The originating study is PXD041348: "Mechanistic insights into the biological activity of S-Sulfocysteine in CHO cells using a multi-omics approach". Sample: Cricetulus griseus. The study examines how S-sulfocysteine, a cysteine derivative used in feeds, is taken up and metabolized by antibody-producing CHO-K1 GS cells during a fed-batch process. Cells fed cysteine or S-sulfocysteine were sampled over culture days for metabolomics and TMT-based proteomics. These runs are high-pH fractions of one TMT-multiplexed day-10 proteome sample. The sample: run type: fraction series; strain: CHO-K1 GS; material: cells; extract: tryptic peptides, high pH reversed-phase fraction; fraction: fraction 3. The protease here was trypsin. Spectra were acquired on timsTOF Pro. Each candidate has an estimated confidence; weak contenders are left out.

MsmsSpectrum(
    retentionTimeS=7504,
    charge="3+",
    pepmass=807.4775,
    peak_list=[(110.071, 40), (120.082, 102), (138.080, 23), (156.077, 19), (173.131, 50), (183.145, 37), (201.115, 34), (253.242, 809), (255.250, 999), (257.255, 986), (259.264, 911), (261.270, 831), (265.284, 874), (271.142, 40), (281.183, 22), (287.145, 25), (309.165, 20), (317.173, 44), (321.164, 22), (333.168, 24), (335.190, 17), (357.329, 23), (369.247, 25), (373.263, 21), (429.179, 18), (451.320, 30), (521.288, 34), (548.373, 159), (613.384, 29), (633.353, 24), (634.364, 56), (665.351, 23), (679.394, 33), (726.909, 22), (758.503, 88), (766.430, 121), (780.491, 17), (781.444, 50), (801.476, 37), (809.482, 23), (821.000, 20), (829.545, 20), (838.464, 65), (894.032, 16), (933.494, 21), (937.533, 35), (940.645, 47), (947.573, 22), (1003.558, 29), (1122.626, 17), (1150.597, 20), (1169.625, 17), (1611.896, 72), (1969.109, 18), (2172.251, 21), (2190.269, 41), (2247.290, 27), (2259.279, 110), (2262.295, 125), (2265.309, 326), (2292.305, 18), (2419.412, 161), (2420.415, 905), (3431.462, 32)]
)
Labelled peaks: y1 +K(tmtpro) (451.320), y3 +GK(tmtpro) (940.645), y11^2 (894.032), b2 +(tmtpro)-TD (521.288), b4 +IF (781.444), b5 +G (838.464), b6 +V (937.533), parent-H2O^3 (801.476), parent (2420.415), imm. F (120.082)
Assignment: (tmtpro)-TDIFGVEETAIGK(tmtpro)K(tmtpro)
P(correct): 90%
PTMs: a TMTpro tag on the N-terminus, a TMTpro tag on K13 and a TMTpro tag on K14 | Chemical formula: C91[13C]21H185N19[15N]6O32 | Calculated mass: 2419.4144 Da | Mass error: -1.5 ppm | Matched intensity: 15% | Cleavages seen: 7 of 13 | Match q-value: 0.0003 | Stretches of unproven order: T1-D2, E7-I11, G12-K13